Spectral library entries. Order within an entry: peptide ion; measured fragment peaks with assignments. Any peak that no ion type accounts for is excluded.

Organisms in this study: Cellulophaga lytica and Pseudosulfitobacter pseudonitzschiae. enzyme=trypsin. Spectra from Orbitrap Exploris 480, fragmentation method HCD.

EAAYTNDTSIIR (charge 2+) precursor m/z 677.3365
102.055,37 = a_1+;
136.076,632 = imm(Y);
173.092,266 = a_2+;
175.119,135 = y_1+;
183.076,98 = b_2-H2O+;
201.087,298 = b_2+;
244.130,502 = a_3+;
254.114,115 = b_3-H2O+;
272.125,258 = b_3+;
288.202,89 = y_2+;
407.190,64 = int AAYT;
488.319,108 = y_4+;
518.223,72 = b_5-H2O+;
532.774,80 = y_9-H2O++;
533.267,56 = y_9-NH3++;
568.295,77 = y_10-H2O++;
568.789,91 = y_10-NH3++;
589.367,267 = y_5+;
704.396,225 = y_6+;
801.409,102 = y_7-NH3+;
818.437,543 = y_7+;
902.464,83 = y_8-NH3+;
919.486,1000 = y_8+;
1064.539,36 = y_9-H2O+;
1082.549,379 = y_9+;
1153.587,189 = y_10+
Chance of being right: 0.99

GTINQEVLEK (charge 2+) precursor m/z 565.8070
101.071,23 = imm(Q);
102.055,19 = imm(E);
129.102,213 = y_1-H2O+;
130.086,82 = y_1-NH3+;
131.081,134 = a_2+;
141.067,35 = b_2-H2O+;
147.113,259 = y_1+;
159.077,147 = b_2+;
187.145,84 = int TI-CO;
200.141,29 = int IN-CO;
201.125,29 = int EV-CO;
215.139,45 = int TI;
228.134,82 = int IN;
229.120,24 = int EV;
243.111,60 = int NQ;
244.168,21 = a_3+;
254.150,228 = b_3-H2O+;
258.111,24 = int QE;
258.147,84 = y_2-H2O+;
272.164,30 = b_3+;
276.156,129 = y_2+;
357.179,27 = int QEV;
368.198,27 = b_4-H2O+;
372.151,87 = int NQE;
386.208,27 = b_4+;
389.239,256 = y_3+;
430.226,39 = y_7++;
471.220,91 = int NQEV;
478.263,28 = y_8-NH3++;
486.774,50 = y_8++;
488.309,179 = y_4+;
556.806,87 = p-H2O++;
557.299,62 = p-NH3++;
599.338,38 = y_5-H2O+;
617.352,251 = y_5+;
727.407,35 = y_6-H2O+;
728.384,130 = y_6-NH3+;
745.409,283 = y_6+;
842.427,191 = y_7-NH3+;
859.453,1000 = y_7+;
972.538,244 = y_8+
Chance of being right: 0.99

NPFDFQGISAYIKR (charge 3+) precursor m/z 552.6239
120.081,822 = imm(F);
136.076,184 = imm(Y);
175.119,240 = y_1+;
369.221,175 = y_6++;
416.298,142 = y_3+;
454.267,97 = y_8++;
509.289,118 = y_9-H2O++;
518.301,87 = y_9++;
579.359,260 = y_4+;
591.837,165 = y_10++;
649.349,234 = y_11++;
650.398,250 = y_5+;
722.885,91 = y_12++;
737.431,1000 = y_6+;
907.539,395 = y_8+
Chance of being right: 0.99

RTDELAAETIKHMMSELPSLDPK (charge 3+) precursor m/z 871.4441
110.072,68 = imm(H);
129.102,256 = y_1-H2O+;
147.113,66 = y_1+;
215.139,50 = int TI;
226.155,106 = y_2-H2O+;
229.119,30 = int LD;
243.136,52 = int EL;
244.166,1000 = y_2+;
359.193,31 = y_3+;
373.185,82 = b_3+;
413.206,137 = int PSLD;
502.226,33 = b_4+;
656.363,168 = y_6+;
674.354,381 = b_12-H2O++;
683.357,60 = b_12++;
683.853,62 = b_12++ M+1;
686.345,45 = b_6+;
692.840,179 = y_12++;
748.879,183 = b_13++;
756.881,43 = y_13++;
757.386,81 = b_7+;
769.445,44 = y_7+;
814.408,103 = b_14++;
865.772,77 = p-NH3+++;
886.426,74 = b_8+;
922.447,106 = b_16++;
970.479,39 = b_17-NH3++;
978.983,357 = b_17++;
985.526,101 = y_9+;
987.483,76 = b_9+;
1100.561,163 = b_10+;
1116.559,167 = y_10+;
1127.562,38 = b_20++;
1128.069,74 = b_20++ M+1;
1176.070,67 = b_21-H2O++;
1185.082,762 = b_21++;
1228.660,247 = b_11+;
1247.600,115 = y_11+;
1384.659,69 = y_12+
Chance of being right: 0.99

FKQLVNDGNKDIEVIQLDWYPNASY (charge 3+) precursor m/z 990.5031
120.081,131 = imm(F);
136.076,326 = imm(Y);
159.092,126 = imm(W);
182.081,225 = y_1+;
269.114,311 = y_2+;
283.141,474 = int PNA;
370.173,234 = int PNAS;
404.232,94 = b_3+;
517.315,83 = b_4+;
533.238,120 = y_5-H2O+;
534.223,158 = y_5-NH3+;
551.247,1000 = y_5+;
616.380,164 = b_5+;
714.314,202 = y_6+;
751.387,128 = b_13++;
792.411,74 = b_14-NH3++;
800.926,284 = b_14++;
845.445,128 = b_7+;
857.472,102 = b_15++;
921.484,237 = b_16++;
941.467,78 = y_24+++;
978.039,98 = b_17++;
984.506,224 = p-H2O+++;
1025.502,210 = y_17-H2O++;
1035.550,449 = b_18++;
1128.589,196 = b_19++;
1144.594,86 = b_10+;
1201.596,72 = b_20-NH3++;
1210.115,191 = b_20++
Chance of being right: 0.90